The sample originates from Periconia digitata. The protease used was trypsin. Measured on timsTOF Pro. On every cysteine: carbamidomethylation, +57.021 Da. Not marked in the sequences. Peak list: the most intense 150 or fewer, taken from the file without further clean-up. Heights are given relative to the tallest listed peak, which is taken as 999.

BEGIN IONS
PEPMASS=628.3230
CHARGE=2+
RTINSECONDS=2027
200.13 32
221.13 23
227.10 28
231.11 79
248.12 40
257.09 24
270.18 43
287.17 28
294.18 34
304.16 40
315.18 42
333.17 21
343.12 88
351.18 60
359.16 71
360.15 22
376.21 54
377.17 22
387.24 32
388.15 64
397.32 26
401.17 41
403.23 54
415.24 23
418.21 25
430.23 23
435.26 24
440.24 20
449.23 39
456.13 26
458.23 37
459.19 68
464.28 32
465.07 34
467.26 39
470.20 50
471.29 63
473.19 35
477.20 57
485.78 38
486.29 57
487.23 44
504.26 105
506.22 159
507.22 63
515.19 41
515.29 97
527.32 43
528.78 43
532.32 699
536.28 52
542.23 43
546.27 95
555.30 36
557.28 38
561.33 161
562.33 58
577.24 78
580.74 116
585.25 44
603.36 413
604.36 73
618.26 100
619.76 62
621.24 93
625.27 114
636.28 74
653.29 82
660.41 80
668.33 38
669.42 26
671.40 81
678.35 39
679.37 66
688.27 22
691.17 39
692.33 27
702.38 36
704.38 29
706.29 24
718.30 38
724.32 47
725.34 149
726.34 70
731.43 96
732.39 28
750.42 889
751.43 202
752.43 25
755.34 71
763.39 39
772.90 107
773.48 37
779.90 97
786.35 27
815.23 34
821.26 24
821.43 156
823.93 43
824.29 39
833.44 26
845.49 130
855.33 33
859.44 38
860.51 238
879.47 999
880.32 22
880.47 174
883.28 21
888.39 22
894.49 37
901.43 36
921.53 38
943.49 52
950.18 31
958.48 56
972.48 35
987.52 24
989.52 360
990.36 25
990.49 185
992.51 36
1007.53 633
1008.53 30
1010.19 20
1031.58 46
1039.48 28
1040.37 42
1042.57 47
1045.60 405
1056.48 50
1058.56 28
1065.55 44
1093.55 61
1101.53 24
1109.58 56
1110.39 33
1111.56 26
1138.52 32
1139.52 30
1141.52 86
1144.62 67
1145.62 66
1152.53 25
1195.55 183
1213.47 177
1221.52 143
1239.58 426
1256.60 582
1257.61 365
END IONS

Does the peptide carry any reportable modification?
No modifications to list.

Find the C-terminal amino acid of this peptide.
Arginine, symbol R.

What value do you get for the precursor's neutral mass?
Neutral mass = 2 × (m/z − 1.00728) = 1254.631 Da.

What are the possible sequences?
FTQEFAPLFR (near certain)

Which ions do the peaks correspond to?
a2 at 221.13, b2-H2O at 231.11, b3-NH3 at 360.15, y3 at 435.26, y7²⁺ at 440.24, y8²⁺ at 504.26, b4 at 506.22, b4 M+1 at 507.22, y4-NH3 at 515.29, y4 at 532.32, y9-NH3²⁺ at 546.27, y5 at 603.36, b5 at 653.29, b6 at 724.32, y6 at 750.42, y6 M+1 at 751.43, y6 M+2 at 752.43, y7 at 879.47, y7 M+1 at 880.47, y8-H2O at 989.52, y8-NH3 at 990.49, y8 at 1007.53, y8 M+1 at 1008.53

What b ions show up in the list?
b4, b5 and b6.